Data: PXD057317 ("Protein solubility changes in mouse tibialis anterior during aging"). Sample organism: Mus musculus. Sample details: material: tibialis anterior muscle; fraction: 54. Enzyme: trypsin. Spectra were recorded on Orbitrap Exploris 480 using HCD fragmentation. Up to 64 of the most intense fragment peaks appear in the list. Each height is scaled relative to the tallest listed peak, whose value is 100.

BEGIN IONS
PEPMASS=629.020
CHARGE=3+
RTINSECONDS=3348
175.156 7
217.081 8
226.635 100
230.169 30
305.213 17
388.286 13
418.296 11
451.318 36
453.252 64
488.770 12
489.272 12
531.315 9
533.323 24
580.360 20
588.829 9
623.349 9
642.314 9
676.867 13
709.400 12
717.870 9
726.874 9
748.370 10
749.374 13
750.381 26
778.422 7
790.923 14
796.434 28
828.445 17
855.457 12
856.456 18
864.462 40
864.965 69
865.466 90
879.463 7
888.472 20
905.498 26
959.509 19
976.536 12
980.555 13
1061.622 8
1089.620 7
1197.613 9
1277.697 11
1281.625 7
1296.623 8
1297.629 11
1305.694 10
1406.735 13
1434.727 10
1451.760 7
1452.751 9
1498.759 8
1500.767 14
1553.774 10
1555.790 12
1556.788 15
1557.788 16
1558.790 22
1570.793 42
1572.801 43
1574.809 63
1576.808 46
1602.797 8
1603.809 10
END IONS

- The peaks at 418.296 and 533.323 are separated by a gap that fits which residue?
  Gap of 115.027 observed, consistent with residue mass 115.027 for aspartate (D).

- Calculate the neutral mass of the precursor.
  Mass (neutral) 1884.038 Da, computed as (m/z − 1.00728) × 3.

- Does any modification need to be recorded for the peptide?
  Yes, a TMTpro tag on the N-terminus and a TMTpro tag on K11.

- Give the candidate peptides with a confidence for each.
  [TMTpro]-IDRTDAISEEK[TMTpro] - secure

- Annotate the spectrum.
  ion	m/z
intact tag	305.21
b1	418.30
y1	451.32
b5^2+	453.25
b6^2+	488.77
b6^2+ isotope	489.27
b2	533.32
y2	580.36
b8^2+	588.83
parent-17^3+	623.35
y9^2+	676.87
y3	709.40
b10^2+	717.87
y4-18	778.42
y4	796.43
b5-17	888.47
b5	905.50
b6-17	959.51
b6	976.54
y6	980.56
a7	1061.62
b7	1089.62
a9	1277.70
b9	1305.69
a10	1406.74
b10	1434.73

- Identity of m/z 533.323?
  m/z 533.323 corresponds to b2, i.e. the first 2 residues (ID), charge 1+.